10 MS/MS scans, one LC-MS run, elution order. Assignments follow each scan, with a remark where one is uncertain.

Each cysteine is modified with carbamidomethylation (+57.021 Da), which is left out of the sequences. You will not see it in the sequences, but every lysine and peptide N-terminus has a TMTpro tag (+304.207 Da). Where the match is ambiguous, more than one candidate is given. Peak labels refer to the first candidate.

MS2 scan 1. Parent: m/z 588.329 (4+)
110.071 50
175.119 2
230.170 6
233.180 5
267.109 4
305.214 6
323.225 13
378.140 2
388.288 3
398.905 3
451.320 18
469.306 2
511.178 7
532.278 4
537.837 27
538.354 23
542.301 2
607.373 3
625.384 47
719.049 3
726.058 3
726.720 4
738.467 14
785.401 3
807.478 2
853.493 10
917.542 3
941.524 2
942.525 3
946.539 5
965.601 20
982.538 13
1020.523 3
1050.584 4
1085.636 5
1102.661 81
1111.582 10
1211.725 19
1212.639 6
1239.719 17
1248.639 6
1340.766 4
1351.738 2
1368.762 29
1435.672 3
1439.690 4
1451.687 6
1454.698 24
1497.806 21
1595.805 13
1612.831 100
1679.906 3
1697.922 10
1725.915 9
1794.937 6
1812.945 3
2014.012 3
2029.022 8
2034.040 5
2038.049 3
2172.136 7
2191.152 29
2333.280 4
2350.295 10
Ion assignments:
y1 451.320
y2 538.354
y3 625.384
y4 738.467
y5 853.493
y6 982.538
y7 1111.582
y8 1248.639
b3 965.601
b4 1102.661
b5 1239.719
b6 1368.762
b7 1497.806
b8 1612.831
b9 1725.915
b10 1812.945
y3-H2O 607.373
b4-NH3 1085.636
b6-NH3 1351.738
b8-NH3 1595.805
b10-H2O 1794.937
a5 1211.725
a6 1340.766
a9 1697.922
precursor 2350.295
HE internal 267.109
HEEN[Deamidated] internal 511.178
H immonium 110.071
cleaved tag 305.214
Interpretation: KNNHHEEN[Deamidated]ISSK
Match probability: 99%
Elemental formula: C82[13C]21H167N23[15N]6O32 | Measured neutral mass: 2349.287 Da | Residues the ladder does not order: K1-N3

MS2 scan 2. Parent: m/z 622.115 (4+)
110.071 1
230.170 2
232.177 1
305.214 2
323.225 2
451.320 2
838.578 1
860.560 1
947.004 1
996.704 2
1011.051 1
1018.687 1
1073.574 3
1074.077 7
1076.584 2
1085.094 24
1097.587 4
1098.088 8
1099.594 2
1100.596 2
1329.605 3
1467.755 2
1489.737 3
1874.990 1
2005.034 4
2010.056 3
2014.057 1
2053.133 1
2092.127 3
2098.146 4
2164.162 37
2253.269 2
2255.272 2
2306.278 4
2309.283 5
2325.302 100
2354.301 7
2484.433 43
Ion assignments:
y1 451.320
y3 996.704
b8 1489.737
cleaved tag 305.214
Interpretation: EENKGGEDKLK and a sodium ion in place of a proton (+21.982 Da), position not fixed by the fragments
Match probability: 30%
Measured neutral mass: 2484.431 Da

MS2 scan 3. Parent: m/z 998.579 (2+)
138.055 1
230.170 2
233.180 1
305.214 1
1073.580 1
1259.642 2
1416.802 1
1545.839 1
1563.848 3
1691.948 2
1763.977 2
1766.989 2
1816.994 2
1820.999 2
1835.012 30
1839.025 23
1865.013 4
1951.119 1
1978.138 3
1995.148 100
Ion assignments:
y6 1073.580
y8 1259.642
b7 1416.802
b8 1545.839
cleaved tag 305.214
Interpretation: KGELTQEEK + a sodium ion in place of a proton (+21.982 Da) (site open)
Match probability: 40%
Measured neutral mass: 1995.143 Da

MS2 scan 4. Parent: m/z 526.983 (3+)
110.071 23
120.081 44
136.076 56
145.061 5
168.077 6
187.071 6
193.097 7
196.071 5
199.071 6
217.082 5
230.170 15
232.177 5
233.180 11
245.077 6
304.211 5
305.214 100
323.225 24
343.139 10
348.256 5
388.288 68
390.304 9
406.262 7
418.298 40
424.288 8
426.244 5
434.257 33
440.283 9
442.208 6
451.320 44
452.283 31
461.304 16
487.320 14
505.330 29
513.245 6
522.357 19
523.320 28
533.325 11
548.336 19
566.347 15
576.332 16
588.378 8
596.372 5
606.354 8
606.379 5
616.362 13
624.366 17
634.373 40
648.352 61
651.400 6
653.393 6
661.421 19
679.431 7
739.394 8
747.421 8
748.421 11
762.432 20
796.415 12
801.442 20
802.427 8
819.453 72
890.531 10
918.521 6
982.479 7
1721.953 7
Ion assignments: no ion series assigned
Interpretation: unidentified
Measured neutral mass: 1577.927 Da

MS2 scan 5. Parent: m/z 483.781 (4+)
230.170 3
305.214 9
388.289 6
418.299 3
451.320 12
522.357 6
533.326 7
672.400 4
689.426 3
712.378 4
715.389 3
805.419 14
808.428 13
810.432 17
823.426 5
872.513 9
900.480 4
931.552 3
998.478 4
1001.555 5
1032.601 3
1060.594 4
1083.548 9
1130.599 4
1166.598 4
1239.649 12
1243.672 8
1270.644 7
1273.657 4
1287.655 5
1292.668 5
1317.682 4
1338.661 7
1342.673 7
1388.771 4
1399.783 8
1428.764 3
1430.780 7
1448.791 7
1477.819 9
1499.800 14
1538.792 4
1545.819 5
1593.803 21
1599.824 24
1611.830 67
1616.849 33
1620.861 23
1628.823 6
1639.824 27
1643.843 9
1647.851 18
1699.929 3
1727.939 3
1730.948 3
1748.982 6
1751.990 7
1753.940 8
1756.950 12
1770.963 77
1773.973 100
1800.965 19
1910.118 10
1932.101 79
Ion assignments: no ion series assigned
Interpretation: no peptide assigned
Measured neutral mass: 1931.095 Da

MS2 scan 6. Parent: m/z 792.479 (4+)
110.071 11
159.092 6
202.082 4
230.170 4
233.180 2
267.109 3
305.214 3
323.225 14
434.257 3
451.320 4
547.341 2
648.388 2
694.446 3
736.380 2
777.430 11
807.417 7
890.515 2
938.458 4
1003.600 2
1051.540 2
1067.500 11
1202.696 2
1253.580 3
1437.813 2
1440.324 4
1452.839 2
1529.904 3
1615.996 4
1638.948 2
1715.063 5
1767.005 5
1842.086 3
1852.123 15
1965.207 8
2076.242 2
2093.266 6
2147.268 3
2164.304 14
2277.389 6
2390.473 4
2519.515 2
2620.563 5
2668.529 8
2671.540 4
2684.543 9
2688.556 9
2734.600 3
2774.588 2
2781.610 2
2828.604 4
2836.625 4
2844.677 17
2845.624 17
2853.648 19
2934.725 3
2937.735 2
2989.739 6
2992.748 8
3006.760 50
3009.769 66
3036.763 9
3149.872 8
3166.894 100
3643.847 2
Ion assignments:
y1 451.320
y13 2519.515
y14 2620.563
b1 434.257
b2 547.341
b3 648.388
precursor 3166.894
H immonium 110.071
cleaved tag 305.214
Interpretation: ELTKVLFNHLEKSELK and a sodium ion in place of a proton (+21.982 Da), position not fixed by the fragments
Match probability: 30%
Measured neutral mass: 3165.887 Da

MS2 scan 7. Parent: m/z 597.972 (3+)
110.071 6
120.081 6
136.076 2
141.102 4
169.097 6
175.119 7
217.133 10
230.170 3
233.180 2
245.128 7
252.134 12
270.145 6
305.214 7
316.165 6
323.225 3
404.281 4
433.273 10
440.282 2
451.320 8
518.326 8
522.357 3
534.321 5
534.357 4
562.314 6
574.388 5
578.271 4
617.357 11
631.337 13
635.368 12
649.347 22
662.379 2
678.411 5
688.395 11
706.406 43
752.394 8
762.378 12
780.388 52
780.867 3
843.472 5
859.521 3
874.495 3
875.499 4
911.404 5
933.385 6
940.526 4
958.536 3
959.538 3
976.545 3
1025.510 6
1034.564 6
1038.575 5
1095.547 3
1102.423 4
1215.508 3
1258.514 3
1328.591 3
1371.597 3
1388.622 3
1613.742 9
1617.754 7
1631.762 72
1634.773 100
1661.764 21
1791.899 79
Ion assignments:
y1 175.119
y5 578.271
y8 933.385
y13 1388.622
b1 404.281
b3 574.388
b6 859.521
y10-NH3 1102.423
y12-NH3 1258.514
y13-NH3 1371.597
precursor 1791.899
F immonium 120.081
cleaved tag 305.214
Interpretation: VIGVGEFGEVCSGR with a sodium ion in place of a proton (+21.982 Da) (unlocalised)
Match probability: 40%
Measured neutral mass: 1790.894 Da

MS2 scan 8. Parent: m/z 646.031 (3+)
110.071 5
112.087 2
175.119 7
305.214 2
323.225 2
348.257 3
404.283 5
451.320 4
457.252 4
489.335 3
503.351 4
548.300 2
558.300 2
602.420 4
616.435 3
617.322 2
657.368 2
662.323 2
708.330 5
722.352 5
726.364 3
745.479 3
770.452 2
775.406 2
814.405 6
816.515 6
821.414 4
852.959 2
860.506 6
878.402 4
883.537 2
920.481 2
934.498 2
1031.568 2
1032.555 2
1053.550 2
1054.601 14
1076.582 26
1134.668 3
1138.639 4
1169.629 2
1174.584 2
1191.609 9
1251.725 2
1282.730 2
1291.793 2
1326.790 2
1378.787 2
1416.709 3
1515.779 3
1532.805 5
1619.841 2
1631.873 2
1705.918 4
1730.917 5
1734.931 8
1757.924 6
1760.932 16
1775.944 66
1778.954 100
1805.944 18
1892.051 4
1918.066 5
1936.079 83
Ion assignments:
y1 175.119
y5 457.252
y6 558.300
y7 657.368
y8 770.452
y9 883.537
y11 1054.601
y12 1191.609
y15 1532.805
b1 404.283
b2 503.351
b3 616.435
b4 745.479
b7 1053.550
b10 1378.787
y12-NH3 1174.584
y14-NH3 1416.709
y15-NH3 1515.779
precursor 1936.079
R-NH3 immonium 112.087
cleaved tag 305.214
Interpretation: VVLEDGNLLVTPGAGR and a sodium ion in place of a proton (+21.982 Da), position not fixed by the fragments
Match probability: 40%
Measured neutral mass: 1935.071 Da

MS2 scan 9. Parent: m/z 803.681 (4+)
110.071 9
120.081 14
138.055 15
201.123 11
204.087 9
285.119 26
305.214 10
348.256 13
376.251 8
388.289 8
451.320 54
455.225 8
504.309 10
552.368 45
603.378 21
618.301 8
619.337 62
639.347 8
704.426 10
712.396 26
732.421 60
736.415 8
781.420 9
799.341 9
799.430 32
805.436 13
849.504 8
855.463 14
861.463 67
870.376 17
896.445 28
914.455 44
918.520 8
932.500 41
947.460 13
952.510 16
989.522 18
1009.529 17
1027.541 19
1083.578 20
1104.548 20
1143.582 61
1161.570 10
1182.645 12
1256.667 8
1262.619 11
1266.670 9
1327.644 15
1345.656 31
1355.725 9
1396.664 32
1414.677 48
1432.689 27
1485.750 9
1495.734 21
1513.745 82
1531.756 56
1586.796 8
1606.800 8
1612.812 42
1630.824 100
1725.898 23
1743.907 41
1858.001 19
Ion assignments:
y1 451.320
y2 552.368
y3 712.396
y4 799.430
y5 914.455
y6 1027.541
y10 1355.725
b1 376.251
b2 504.309
b3 619.337
b4 732.421
b5 861.463
b6 932.500
b7 989.522
b8 1104.548
b9 1161.570
b10 1262.619
b11 1345.656
b12 1432.689
b13 1531.756
b14 1630.824
b15 1743.907
y4-H2O 781.420
y5-H2O 896.445
y6-H2O 1009.529
y9-H2O 1266.670
b11-H2O 1327.644
b12-H2O 1414.677
b13-H2O 1513.745
b14-H2O 1612.812
b15-H2O 1725.898
a1 348.256
a4 704.426
SL internal 201.123
cleaved tag 305.214
Interpretation: AQDIEAGDGTT[Dehydrated]SVVIIAGSLLDSCTK
Match probability: 75%
Other candidates: AQDIEAGDGT[Dehydrated]TSVVIIAGSLLDSCTK (10%)
The doubt is over which residue is modified.
Species: Rattus norvegicus | Measured neutral mass: 3210.695 Da

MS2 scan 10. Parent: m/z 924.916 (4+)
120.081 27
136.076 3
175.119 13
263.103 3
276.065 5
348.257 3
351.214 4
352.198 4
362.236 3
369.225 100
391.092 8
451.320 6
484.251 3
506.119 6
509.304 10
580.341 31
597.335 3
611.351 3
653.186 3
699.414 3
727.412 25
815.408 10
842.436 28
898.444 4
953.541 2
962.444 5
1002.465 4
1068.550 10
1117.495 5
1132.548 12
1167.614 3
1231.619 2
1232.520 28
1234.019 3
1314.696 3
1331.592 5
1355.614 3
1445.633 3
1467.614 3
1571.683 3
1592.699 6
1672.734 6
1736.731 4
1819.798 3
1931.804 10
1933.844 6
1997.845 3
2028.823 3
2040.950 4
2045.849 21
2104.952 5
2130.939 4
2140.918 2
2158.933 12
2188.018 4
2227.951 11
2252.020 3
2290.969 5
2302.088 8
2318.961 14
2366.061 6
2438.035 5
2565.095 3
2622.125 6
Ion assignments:
y1 175.119
y3 369.225
y4 484.251
y5 597.335
y7 815.408
y8 962.444
y10 1132.548
y11 1231.619
y18 2104.952
y19 2252.020
y20 2366.061
b1 362.236
b2 509.304
b3 580.341
b4 727.412
b5 842.436
b6 1002.465
b7 1117.495
b8 1232.520
b9 1331.592
b10 1445.633
b11 1592.699
b14 1931.804
b15 2045.849
b16 2158.933
b17 2318.961
b19 2565.095
b20 2622.125
y3-H2O 351.214
y3-NH3 352.198
y8-CH4SO 898.444
y10-CH4SO 1068.550
y11-CH4SO 1167.614
y12-CH4SO 1314.696
y18-CH4SO 2040.950
y19-CH4SO 2188.018
b15-NH3 2028.823
b16-H2O 2140.918
a4 699.414
a16 2130.939
a17 2290.969
FD internal 263.103
DC internal 276.065
DCD internal 391.092
DCDD internal 506.119
F immonium 120.081
Interpretation: GFAFDCDDVNFTTDNLCFVGLM[Oxidation]SMIDPPR, carrying a sodium ion in place of a proton (+21.982 Da) at an undetermined site
Match probability: 85%
Species: Rattus norvegicus | Measured neutral mass: 3695.635 Da

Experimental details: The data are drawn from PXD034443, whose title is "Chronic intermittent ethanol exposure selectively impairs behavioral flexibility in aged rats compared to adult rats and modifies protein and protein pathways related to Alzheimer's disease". The sample analysed here came from Rattus norvegicus. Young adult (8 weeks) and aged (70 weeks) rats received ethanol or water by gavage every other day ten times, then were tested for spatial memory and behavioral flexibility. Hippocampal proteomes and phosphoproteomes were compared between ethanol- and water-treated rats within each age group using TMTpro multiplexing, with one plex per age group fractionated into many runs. Sample conditions: material: hippocampus; time: aged (70 weeks old at start); tmt mix: ethanol gavage and water gavage rats; fraction: 2. Protein cleavage by trypsin. Note that the instrument was Q Exactive HF.